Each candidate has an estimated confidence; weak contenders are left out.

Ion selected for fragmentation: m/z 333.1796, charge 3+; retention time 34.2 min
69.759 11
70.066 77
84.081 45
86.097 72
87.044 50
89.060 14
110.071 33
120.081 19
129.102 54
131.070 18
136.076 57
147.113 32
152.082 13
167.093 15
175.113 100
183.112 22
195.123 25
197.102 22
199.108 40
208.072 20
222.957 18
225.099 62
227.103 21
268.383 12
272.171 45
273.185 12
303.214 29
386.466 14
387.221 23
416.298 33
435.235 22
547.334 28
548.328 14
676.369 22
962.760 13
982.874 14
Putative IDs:
1. SHPEMIKR (0.99)
Mass error: -0.5 ppm
Cleavages seen: 4 of 7
Protein: Transcription termination/antitermination protein NusA (nusA, A0A0H2ZL13)
Fragment annotation: 70.066 = imm. P | 86.097 = imm. L/I | 225.099 = b2 | 84.081 = imm. K-NH3 | 416.298 = y3 | 110.071 = imm. H | 303.214 = y2 | 547.334 = y4 | 387.221 = y6²⁺ | 197.102 = a2

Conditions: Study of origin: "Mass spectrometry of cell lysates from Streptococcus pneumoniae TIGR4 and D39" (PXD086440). The study covers Streptococcus pneumoniae TIGR4 and Streptococcus pneumoniae D39. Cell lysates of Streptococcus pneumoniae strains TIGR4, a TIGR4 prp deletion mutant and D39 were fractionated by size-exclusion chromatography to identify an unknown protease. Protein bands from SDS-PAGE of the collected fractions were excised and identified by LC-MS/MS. Digestion of the proteins employed trypsin. Spectra were acquired on Q Exactive HF.